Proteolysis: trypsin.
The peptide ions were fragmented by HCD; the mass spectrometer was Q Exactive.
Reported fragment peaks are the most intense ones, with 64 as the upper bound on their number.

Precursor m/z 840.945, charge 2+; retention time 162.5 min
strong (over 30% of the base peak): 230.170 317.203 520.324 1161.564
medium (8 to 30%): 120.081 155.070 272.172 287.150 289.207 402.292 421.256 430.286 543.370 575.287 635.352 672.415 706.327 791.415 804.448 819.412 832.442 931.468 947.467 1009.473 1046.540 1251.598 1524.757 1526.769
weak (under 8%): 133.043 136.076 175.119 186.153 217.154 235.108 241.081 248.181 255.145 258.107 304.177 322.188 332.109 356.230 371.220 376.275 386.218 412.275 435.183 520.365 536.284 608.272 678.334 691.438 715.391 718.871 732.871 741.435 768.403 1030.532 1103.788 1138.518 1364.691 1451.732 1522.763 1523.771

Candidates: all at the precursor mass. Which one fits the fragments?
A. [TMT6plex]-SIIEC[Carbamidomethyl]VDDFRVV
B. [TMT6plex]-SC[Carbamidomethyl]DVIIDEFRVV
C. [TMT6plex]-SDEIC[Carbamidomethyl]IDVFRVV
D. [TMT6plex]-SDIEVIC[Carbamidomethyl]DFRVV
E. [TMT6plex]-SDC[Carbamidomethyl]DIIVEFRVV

Answer: A ([TMT6plex]-SIIEC[Carbamidomethyl]VDDFRVV).

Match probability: 99%
Peak annotations: 120.081 [imm F] | 133.043 [imm C(cam)] | 217.154 [y2] | 230.170 [intact tag] | 289.207 [a1] | 304.177 [int FR] | 317.203 [b1] | 356.230 [y3-NH3] | 402.292 [a2] | 412.275 [b2-H2O] | 430.286 [b2] | 520.324 [y4] | 543.370 [b3] | 635.352 [y5] | 672.415 [b4] | 732.871 [b10^2+] | 804.448 [a5] | 832.442 [b5] | 1009.473 [y8] | 1046.540 [b7] | 1138.518 [y9] | 1161.564 [b8] | 1251.598 [y10] | 1364.691 [y11]